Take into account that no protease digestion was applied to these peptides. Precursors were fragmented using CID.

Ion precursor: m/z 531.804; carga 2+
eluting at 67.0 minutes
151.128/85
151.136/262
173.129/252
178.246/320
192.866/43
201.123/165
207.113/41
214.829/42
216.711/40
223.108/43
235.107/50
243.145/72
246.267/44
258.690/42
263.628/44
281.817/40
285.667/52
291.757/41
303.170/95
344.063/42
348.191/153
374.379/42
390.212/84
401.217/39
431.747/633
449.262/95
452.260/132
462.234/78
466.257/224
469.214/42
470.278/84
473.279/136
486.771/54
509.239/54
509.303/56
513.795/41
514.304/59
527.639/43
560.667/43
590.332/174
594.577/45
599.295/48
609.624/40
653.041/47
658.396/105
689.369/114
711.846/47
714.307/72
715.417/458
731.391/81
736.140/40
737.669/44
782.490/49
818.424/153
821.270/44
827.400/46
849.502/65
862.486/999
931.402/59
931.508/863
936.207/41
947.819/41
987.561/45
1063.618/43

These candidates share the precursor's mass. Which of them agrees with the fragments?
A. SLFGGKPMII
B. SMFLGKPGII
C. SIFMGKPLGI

Option A. Number of matched b and y ions: 12 for A, 3 for B and 7 for C.

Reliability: 0.99
Peaks accounted for:
a2: 173.129
b2: 201.123
internal GGK: 243.145
b3: 348.191
internal FGGK: 390.212
y8^2: 431.747
b5: 462.234
b9^2: 466.257
internal KPMI: 470.278
y4: 473.279
b6: 590.332
y6: 658.396
y7: 715.417
b8: 818.424
y8: 862.486
b9: 931.508